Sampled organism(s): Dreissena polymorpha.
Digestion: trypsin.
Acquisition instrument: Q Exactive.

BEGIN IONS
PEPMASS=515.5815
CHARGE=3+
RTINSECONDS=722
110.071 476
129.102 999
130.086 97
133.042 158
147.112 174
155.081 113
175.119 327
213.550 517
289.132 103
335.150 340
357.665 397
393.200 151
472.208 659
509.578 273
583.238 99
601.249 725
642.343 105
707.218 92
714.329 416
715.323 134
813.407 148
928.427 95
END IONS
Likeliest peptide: EAC[Carbamidomethyl]KKDVLEHC[Carbamidomethyl]R (99%)
Calculated mass: 1543.7235 Da
Matched intensity: 64%
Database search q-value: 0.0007
Residues the ladder does not order: E1-K5
Interpreted peaks: 175.119 y1+ +R, 335.150 y2+ +C[Carbamidomethyl], 472.208 y3+ +H, 601.249 y4+ +E, 714.329 y5+ +L, 357.665 y5++, 813.407 y6+ +V, 928.427 y7+ +D, 583.238 y4-H2O+, 509.578 p-H2O+++, 289.132 internal-C[Carbamidomethyl]K, 110.071 immonium H, 133.042 immonium C(cam)